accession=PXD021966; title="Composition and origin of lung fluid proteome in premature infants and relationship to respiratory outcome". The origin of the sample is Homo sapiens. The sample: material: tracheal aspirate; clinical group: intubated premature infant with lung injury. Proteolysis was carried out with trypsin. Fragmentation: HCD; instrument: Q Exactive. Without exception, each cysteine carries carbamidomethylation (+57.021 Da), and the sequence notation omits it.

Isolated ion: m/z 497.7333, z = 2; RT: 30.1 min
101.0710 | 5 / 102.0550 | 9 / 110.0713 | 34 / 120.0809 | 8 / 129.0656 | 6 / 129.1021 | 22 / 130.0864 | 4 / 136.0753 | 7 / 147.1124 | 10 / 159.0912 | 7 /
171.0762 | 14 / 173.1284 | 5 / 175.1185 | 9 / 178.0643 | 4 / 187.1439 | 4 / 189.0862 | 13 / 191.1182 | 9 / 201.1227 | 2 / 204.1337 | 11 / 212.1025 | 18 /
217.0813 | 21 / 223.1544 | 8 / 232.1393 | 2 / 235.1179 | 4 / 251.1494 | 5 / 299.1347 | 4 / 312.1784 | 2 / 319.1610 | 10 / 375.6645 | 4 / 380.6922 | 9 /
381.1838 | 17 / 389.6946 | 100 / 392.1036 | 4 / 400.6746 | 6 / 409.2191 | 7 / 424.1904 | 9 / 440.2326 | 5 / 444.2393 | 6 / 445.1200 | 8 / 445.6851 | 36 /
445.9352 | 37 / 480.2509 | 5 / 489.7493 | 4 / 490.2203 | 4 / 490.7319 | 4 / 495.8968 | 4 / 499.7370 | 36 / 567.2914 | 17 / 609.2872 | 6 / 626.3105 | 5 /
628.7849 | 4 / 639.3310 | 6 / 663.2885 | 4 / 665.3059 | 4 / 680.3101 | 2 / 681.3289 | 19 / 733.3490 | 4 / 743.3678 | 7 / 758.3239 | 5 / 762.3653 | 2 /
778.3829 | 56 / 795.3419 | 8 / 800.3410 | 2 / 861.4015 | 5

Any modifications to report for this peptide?
None.

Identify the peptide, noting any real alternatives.
TDPNSAFSR
Assignment confidence: 99%

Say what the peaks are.
- y7^2, 389.69
- y7, 778.38
- b2, 217.08
- y6, 681.33
- y5, 567.29
- y7-NH3^2, 381.18
- a2, 189.09
- y7-H2O^2, 380.69
- y1, 175.12
- immonium F, 120.08
- y3, 409.22
- y4, 480.25
- internal PNS, 299.13